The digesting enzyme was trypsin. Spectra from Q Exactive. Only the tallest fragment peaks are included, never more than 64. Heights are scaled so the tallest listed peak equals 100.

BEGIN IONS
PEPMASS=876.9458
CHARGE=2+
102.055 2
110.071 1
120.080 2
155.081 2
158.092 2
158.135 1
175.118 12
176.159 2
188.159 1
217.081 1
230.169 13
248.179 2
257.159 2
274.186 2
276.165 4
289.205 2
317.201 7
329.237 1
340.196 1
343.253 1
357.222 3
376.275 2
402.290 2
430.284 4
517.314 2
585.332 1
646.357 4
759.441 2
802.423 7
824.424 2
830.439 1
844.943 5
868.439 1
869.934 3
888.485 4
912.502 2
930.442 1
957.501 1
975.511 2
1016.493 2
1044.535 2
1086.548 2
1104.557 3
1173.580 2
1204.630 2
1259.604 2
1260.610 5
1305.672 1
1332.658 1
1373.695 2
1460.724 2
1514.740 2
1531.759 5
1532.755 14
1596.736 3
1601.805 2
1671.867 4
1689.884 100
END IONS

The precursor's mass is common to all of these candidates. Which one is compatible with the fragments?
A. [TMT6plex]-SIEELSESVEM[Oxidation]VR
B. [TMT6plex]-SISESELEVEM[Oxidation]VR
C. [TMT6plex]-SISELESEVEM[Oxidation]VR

The peptide is [TMT6plex]-SISELESEVEM[Oxidation]VR (C).

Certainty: 99%
Assigned peaks: whole tag = 230.17, y1 = 175.12, b1 = 317.20, precursor-CH4SO 2+ = 844.94, b2 = 430.28, b4 = 646.36, b6 = 888.49, b8 = 1104.56, y3-CH4SO = 357.22, a1 = 289.21, imm E = 102.06, b5 = 759.44, y2-NH3 = 257.16, b8-H2O = 1086.55, y11-CH4SO = 1259.60, b3 = 517.31, y2 = 274.19, y1-NH3 = 158.09, a2 = 402.29, b7 = 975.51, b7-H2O = 957.50, b10 = 1332.66, y5-CH4SO = 585.33, y8-CH4SO = 930.44